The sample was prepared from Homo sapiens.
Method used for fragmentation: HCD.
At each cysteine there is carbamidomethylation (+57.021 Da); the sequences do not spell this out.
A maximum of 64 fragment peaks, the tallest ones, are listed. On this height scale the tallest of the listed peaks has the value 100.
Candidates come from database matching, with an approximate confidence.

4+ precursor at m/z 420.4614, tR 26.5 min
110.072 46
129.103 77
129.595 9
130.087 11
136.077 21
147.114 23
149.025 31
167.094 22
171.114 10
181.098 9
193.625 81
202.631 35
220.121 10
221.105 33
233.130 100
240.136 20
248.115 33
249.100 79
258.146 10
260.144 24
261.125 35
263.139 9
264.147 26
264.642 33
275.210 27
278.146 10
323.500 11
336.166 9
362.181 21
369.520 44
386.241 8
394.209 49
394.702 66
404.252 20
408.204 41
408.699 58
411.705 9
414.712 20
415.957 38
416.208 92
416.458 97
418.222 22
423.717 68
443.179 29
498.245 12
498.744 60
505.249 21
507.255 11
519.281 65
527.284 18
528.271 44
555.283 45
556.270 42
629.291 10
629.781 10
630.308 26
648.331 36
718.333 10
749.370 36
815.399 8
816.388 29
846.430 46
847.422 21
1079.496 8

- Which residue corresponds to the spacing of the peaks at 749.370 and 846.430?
  Here the gap is 97.060, a match for proline (P) with its residue mass of 97.053.

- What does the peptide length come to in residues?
  14 residues.

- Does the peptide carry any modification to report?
  Modifications to report: none.

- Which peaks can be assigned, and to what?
  y1: 147.114
y2: 275.210
y3: 404.252
y3^2: 202.631
y4: 519.281
y4^2: 260.144
y5: 648.331
y6: 749.370
y7: 846.430
y7^2: 423.717
y8^2: 505.249
y9^3: 369.520
y1-H2O: 129.103
y1-NH3: 130.087
y2-NH3^2: 129.595
y3-H2O: 386.241
y3-H2O^2: 193.625
y5-H2O: 630.308
y7-H2O^2: 414.712
b2-H2O: 248.115
b2-NH3: 249.100
b3-NH3: 362.181
b4-H2O: 418.222
b5-H2O: 555.283
b5-NH3: 556.270
b5-H2O^2: 278.146
b7-H2O: 815.399
b7-NH3: 816.388
b7-H2O^2: 408.204
b7-NH3^2: 408.699
b9-H2O^2: 507.255
b11-H2O^2: 629.291
b11-NH3^2: 629.781
prec-H2O^4: 415.957
prec-NH3^4: 416.208
int. IG: 171.114
int. PY-CO: 233.130
int. EK-H2O: 240.136
int. EK: 258.146
int. PY: 261.125
int. PTED: 443.179
imm. H: 110.072
imm. Y: 136.077
prec-NH3^4 M+1: 416.458

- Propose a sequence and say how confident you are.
  QHIGHPYPTEDEKK, 99%

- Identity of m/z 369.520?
  m/z 369.520 is due to y9^3, that is, the last 9 residues (PYPTEDEKK), charge 3+.

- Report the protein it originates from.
  Homeobox protein PKNOX1 (PKNOX1, P55347), residues 280 to 293.

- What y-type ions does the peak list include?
  y1, y2, y3, y4, y5, y6, y7, y8 and y9.

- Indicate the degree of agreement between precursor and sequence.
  +3.2 ppm, based on a calculated m/z of 420.4600.